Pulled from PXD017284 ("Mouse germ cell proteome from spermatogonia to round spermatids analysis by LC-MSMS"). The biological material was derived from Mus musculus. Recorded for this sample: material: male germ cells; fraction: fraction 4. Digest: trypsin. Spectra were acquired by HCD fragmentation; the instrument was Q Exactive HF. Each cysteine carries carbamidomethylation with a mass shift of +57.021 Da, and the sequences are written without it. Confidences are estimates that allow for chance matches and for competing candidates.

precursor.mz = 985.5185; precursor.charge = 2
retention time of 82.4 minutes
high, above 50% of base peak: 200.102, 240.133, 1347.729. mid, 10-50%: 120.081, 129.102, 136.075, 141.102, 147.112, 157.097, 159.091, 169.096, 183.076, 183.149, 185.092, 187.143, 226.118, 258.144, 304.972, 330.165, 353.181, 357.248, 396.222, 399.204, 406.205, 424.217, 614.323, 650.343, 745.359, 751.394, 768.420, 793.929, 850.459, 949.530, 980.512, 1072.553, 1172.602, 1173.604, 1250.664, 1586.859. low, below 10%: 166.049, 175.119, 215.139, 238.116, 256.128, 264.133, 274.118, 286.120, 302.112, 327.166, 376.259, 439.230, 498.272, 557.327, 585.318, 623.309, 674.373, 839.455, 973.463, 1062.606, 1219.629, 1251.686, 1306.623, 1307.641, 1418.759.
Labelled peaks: 120.081 = imm F; 129.102 = y1-H2O; 147.112 = y1; 183.076 = b2-NH3; 200.102 = b2; 226.118 = APG internal; 238.116 = SPA-H2O internal; 240.133 = PAA internal; 256.128 = SPA internal; 258.144 = y2-H2O; 286.120 = PGM internal; 327.166 = SPAA internal; 353.181 = PSPA internal; 399.204 = PGML internal; 424.217 = PSPAA internal; 498.272 = PGMLV internal; 623.309 = b7; 650.343 = y5; 674.373 = y12^2; 751.394 = y6; 793.929 = y15^2; 850.459 = y7; 949.530 = y8; 1062.606 = y9; 1219.629 = b13; 1250.664 = y11; 1347.729 = y12; 1418.759 = y13; 1586.859 = y15
Peptide: AQPSPAAPGMLVVTNFLEK
Assignment confidence: almost certain
Modifications: none
Molecular formula: C89H144N22O26S
Mass error: -6.0 ppm
Matched intensity: 57%
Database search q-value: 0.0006